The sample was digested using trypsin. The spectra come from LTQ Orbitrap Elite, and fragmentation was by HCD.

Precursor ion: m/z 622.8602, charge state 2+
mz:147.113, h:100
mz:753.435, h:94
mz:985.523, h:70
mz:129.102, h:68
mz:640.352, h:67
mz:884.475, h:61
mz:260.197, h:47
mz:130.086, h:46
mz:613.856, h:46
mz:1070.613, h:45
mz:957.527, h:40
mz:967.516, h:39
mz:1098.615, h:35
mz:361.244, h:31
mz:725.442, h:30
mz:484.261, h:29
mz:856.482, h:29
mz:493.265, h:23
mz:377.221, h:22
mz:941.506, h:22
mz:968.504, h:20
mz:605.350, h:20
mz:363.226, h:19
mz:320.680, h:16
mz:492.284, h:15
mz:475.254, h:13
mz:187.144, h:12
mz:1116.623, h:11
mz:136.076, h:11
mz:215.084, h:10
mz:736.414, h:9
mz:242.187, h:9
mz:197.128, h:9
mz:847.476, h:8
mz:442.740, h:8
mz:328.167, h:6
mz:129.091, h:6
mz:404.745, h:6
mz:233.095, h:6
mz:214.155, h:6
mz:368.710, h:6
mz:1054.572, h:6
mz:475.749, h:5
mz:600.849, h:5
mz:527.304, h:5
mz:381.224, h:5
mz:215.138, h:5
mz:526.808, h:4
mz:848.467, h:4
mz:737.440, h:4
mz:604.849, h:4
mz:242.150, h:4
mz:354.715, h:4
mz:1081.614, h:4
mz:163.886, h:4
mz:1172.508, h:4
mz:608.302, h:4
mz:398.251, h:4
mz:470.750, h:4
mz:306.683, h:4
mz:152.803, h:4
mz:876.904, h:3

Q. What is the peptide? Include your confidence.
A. QLRGGQIMTLK (prob. 99%)

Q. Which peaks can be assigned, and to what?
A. y1 147.11; y2 260.20; y3 361.24; y4 492.28; y8 847.48; b2 242.15; b3 398.25; b6 640.35; b6++ 320.68; b7 753.44; b7++ 377.22; b8 884.48; b8++ 442.74; b9 985.52; b9++ 493.27; b10 1098.62; y1-H2O 129.10; y1-NH3 130.09; y2-H2O 242.19; y4-NH3 475.25; b3-NH3 381.22; b7-NH3 736.41; b7-NH3++ 368.71; b9-H2O 967.52; b9-NH3 968.50; b9-H2O++ 484.26; a2 214.16; a7 725.44; a8 856.48; a9 957.53; a10 1070.61; precursor-H2O++ 613.86; internal TL-CO 187.14; internal TL-H2O 197.13; internal MT-H2O 215.08; internal TL 215.14; internal MT 233.10

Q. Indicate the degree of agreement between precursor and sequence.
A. The deviation from the calculated m/z of 622.8608 is -1.0 ppm.

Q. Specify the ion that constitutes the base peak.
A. m/z 147.113 is assigned as y1, that is, the last residue (K), charge 1+.